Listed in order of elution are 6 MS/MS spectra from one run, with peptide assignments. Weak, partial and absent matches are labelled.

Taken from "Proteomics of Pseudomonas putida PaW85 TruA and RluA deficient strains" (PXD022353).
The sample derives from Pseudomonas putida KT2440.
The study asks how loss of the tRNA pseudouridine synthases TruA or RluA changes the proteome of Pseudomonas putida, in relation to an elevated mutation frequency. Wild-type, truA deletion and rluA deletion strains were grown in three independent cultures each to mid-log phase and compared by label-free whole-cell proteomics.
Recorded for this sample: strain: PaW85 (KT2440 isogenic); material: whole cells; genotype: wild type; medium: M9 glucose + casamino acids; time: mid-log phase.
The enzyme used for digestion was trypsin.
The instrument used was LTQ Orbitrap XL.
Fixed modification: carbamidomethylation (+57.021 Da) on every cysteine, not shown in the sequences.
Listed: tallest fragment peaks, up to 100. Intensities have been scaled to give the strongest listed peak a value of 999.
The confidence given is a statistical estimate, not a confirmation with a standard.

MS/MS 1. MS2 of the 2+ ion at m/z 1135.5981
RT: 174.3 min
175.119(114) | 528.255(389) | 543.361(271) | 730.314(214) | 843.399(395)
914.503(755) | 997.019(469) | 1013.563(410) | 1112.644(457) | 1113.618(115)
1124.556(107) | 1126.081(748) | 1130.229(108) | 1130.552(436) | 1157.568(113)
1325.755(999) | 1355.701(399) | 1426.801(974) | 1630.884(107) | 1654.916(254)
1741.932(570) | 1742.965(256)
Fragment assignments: y1 +R (175.12), y5 (543.36), y9 (914.50), y10 +V (1013.56), y11 +V (1112.64), y14 +GGV (1325.76), y15 +T (1426.80), y17 +DL (1654.92), y18 +S (1741.93), y21++ +GGH (997.02), b5 (528.26), b7 +SD (730.31), b8 +L (843.40), b12 (1157.57), b14 +VV (1355.70), p-H2O++ (1126.08)
Ranking: {"YIGGHSDLTGGVVVAANDALLAR with an M+1 precursor": 0.99}
Modifications: none

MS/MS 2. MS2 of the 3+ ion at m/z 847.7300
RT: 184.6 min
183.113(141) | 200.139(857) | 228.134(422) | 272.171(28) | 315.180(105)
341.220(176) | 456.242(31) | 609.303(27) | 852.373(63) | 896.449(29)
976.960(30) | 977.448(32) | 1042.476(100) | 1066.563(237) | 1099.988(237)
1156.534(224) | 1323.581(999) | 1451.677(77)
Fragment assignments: y5 (609.30), y7 +NE (852.37), y12 (1323.58), y13 +K (1451.68), y17++ (976.96), y18++ +M (1042.48), y19++ +D (1099.99), y20++ +L (1156.53), b2 +NL (228.13), b3 +L (341.22), b4 +D (456.24), a2 (200.14), int. WK (315.18)
Ranking: {"NLLDMSVEWKPTSADNETFEGR with an M+2 precursor": 0.90}
Modifications: none

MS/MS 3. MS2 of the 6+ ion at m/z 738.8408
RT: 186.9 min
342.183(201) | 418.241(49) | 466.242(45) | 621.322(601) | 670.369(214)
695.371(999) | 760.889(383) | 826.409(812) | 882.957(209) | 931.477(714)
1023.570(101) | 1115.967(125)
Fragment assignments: y4 (418.24), y13++ (695.37), y14++ +M (760.89), y15++ +M (826.41), y16++ +L (882.96), y17++ +P (931.48), y17+++ (621.32), b19-NH3++ (1115.97), int. MPL (342.18)
Ranking: {"QHHAFAEMEYTEDKAVMNDWMPLMMPGRPADQHIAATR with an M+2 precursor": 0.30, "QHHAFADMEYTEDKAVM[+15.9949]NDWMPLMMPGRPADQHIAATR": 0.25}
Another sequence also explains some of the peaks.

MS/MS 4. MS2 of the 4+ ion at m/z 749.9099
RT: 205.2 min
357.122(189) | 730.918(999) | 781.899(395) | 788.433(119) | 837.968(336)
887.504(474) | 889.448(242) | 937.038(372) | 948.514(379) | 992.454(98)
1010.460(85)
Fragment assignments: y12++ (730.92), y13++ +D (788.43), y14++ +V (837.97), y15++ +V (887.50), y16++ +V (937.04), b9 (1010.46), b9-H2O (992.45)
Ranking: {"LMHEQQVGSIVVVDPQRYPIGIFTLR with an M+1 precursor": 0.50, "LMHEQQVGSIVVVDPQRYPLGIFTLR with an M+1 precursor": 0.10}
I/L variants: identical fragment masses.

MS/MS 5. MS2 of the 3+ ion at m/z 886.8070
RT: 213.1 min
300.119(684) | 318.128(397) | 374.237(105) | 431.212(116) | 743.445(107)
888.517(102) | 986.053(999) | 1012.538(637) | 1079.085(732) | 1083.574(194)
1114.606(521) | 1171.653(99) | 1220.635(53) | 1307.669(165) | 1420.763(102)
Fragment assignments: y4 (374.24), y8 (743.45), y11 +PGN[+0.9840] (1012.54), y12 +A (1083.57), y13 +H (1220.64), y14 +S (1307.67), y15 +L (1420.76), y20++ (986.05), y22++ +GE (1079.09), y23++ +A (1114.61), b3 +STE (318.13), b4 +L (431.21), b3-H2O (300.12)
Ranking: {"STELAGEPIVQILSHAPGN[+0.9840]GQAIGGLK": 0.80}

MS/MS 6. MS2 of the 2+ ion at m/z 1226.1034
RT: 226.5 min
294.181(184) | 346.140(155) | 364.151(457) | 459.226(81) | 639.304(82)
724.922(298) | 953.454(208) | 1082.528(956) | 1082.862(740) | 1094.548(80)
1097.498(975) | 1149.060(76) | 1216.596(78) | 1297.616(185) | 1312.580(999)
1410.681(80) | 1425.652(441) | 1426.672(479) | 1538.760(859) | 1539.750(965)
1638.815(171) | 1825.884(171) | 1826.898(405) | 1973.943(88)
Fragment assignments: y2 +FK (294.18), y5 +SEE (639.30), y8 +GKE (953.45), y11 +NNM (1312.58), y12 +I (1425.65), y13 +L (1538.76), y16 +STV (1825.88), b3 +FDT (364.15), b3-H2O (346.14), b4-H2O (459.23), p-NH3++ (1216.60), y16 isotope (1826.90)
Ranking: {"FDTLFSTVLINNMGKESEEFK with an M+2 precursor": 0.90}
Modifications: none